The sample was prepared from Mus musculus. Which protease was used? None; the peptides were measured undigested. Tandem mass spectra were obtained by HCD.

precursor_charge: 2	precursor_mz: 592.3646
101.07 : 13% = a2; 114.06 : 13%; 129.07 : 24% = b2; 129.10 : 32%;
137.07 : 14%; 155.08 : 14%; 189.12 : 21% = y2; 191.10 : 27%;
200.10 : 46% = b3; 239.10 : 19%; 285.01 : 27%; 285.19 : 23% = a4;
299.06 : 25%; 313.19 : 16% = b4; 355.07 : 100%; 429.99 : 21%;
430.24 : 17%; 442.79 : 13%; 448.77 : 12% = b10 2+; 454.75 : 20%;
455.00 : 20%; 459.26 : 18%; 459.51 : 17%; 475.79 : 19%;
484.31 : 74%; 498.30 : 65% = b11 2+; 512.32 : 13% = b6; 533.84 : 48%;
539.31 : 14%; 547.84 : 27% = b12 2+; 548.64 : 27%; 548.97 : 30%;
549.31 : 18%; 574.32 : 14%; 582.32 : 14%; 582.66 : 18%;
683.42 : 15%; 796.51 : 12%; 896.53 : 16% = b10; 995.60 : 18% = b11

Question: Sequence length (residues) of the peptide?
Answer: 13 amino acid residues.

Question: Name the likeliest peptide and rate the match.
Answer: AGALKAKGAQVVA
Posterior probability: 0.99

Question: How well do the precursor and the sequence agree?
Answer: +5.2 ppm, based on a calculated m/z of 592.3615.